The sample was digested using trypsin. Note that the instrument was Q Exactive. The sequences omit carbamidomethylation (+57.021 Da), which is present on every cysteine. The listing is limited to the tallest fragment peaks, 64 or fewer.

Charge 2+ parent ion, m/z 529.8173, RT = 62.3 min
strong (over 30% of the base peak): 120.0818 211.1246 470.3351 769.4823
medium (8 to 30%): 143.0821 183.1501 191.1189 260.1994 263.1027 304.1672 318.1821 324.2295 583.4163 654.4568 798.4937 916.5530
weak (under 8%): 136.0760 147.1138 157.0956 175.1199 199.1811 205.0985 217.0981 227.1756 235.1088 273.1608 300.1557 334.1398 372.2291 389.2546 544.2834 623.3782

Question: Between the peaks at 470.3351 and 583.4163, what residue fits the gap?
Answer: The interval measures 113.0812 and matches leucine or isoleucine (L/I), residue mass 113.0841.

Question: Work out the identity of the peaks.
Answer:
120.0818 → imm(F)
143.0821 → b2
147.1138 → y1
199.1811 → LI-CO internal
227.1756 → LI internal
235.1088 → FD-CO internal
260.1994 → y2
263.1027 → FD internal
300.1557 → DAL internal
324.2295 → LPL internal
334.1398 → AFD internal
470.3351 → y4
583.4163 → y5
654.4568 → y6
769.4823 → y7
916.5530 → y8

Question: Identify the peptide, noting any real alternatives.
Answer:
1) AAFDALPLIK (confidence 99%)

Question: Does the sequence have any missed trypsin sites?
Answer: None were missed.

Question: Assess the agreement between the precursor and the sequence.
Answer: Compared with the calculated m/z (529.8159), the error amounts to +2.7 ppm.

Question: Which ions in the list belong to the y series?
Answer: y1, y2, y4, y5, y6, y7 and y8.

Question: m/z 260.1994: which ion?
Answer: It is y2 at m/z 260.1994: the last 2 residues (IK), charge 1+.